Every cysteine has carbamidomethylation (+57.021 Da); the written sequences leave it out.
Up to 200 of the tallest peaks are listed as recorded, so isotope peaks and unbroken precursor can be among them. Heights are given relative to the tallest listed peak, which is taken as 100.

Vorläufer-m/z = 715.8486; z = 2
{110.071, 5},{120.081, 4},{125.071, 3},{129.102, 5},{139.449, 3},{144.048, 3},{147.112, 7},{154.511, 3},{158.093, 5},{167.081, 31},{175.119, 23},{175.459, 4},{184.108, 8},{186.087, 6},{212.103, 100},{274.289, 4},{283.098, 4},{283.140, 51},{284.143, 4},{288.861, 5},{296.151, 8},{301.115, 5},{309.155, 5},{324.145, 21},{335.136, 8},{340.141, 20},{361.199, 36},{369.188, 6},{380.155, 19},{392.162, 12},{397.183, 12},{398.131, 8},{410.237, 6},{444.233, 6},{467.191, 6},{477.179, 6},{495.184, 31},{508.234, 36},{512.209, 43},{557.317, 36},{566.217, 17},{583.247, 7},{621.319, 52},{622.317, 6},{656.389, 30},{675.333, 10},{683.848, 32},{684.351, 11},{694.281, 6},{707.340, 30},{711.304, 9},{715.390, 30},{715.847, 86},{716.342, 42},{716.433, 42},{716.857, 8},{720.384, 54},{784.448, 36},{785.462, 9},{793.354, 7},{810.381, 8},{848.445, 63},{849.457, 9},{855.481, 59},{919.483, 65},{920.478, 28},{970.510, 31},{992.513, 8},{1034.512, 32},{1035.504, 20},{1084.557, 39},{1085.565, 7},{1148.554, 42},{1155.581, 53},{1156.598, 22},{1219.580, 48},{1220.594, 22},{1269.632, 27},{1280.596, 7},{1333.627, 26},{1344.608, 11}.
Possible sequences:
#1 PNANDAQVLM[Oxidation]WR, almost certain
Modifications: oxidation on M10 | Formula: C61H95N19O19S | Calculated monoisotopic mass: 1429.6772 Da | Precursor mass error: +3.8 ppm | Measured neutral mass: 1429.683 Da | Order not shown by the fragments: none
Matched peaks:
ion	m/z
y1-NH3	158.093
y1	175.119
a2	184.108
int(NA)	186.087
b2	212.103
b3	283.140
b3 iso1	284.143
int(AND)	301.115
y2	361.199
a4	369.188
b4-NH3	380.155
b4	397.183
y3-CH4SO	444.233
b5-NH3	495.184
y3	508.234
b5	512.209
y4-CH4SO	557.317
b6-NH3	566.217
b6	583.247
y4	621.319
y4 iso1	622.317
y5-CH4SO	656.389
p-CH4SO++	683.848
p-CH4SO++ iso1	684.351
b7-NH3	694.281
p-NH3++	707.340
b7	711.304
p++	715.847
y5	720.384
y6-CH4SO	784.448
b8-NH3	793.354
b8	810.381
y6	848.445
y7-CH4SO	855.481
y7	919.483
y7 iso1	920.478
y8-CH4SO	970.510
y8	1034.512
y9-CH4SO	1084.557
y9-CH4SO iso1	1085.565
y9	1148.554
y10	1219.580
y10 iso1	1220.594
y11-CH4SO	1269.632
y11	1333.627

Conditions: The sample comes from Homo sapiens. Digestion of the proteins employed trypsin. The experiment used HCD for fragmentation.